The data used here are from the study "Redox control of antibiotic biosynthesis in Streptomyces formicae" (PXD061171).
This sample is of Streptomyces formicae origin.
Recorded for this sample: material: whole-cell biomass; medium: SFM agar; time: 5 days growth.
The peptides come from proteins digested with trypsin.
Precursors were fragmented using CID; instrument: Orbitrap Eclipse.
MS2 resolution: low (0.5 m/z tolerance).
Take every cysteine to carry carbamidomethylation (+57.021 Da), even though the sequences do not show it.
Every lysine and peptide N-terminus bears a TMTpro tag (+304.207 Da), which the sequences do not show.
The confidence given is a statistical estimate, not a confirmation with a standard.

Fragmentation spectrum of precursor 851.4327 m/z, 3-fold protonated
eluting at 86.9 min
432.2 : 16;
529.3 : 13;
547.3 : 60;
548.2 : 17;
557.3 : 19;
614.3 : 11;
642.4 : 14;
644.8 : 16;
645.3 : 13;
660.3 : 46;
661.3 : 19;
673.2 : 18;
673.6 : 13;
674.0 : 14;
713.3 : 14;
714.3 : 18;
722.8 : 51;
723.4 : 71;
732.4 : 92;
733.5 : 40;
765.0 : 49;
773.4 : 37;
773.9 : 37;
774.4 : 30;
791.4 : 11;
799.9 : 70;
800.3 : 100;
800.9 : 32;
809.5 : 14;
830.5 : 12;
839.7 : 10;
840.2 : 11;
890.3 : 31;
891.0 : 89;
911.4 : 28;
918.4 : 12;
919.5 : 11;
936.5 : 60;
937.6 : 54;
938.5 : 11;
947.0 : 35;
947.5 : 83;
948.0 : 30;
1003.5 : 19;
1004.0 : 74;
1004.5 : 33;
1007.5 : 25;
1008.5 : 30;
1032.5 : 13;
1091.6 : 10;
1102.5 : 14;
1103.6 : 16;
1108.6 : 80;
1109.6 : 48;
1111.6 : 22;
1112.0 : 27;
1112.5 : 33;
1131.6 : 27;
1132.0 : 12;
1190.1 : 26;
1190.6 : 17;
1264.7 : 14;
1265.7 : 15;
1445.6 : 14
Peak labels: 432.2 -> y4, 529.3 -> y5-H2O, 547.3 -> y5, 548.2 -> y5 isotope, 642.4 -> y6-H2O, 660.3 -> y6, 661.3 -> y6 isotope, 673.2 -> b10^2+, 722.8 -> b11^2+, 732.4 -> b3, 733.5 -> b3 isotope, 773.4 -> y7, 773.9 -> b12^2+, 799.9 -> b13-H2O^2+, 890.3 -> b14^2+, 911.4 -> y18^2+, 918.4 -> y8-H2O, 936.5 -> y8, 947.0 -> b15^2+, 1004.0 -> b16^2+, 1007.5 -> y9, 1091.6 -> y10-NH3, 1102.5 -> b7, 1108.6 -> y10, 1109.6 -> y10 isotope, 1111.6 -> b18^2+, 1190.1 -> b20^2+, 1264.7 -> y12
Candidates:
1. YTYPDSAGEGVTAYIIDTGVR - secure, 99%
Modifications: only the fixed ones; Molecular formula: C108[13C]7H175N25[15N]2O38; Mass error: -0.2 ppm; Share of listed intensity explained: 50%; Backbone bonds with an ion: 13 of 20; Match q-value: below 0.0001; Measured neutral mass: 2551.276 Da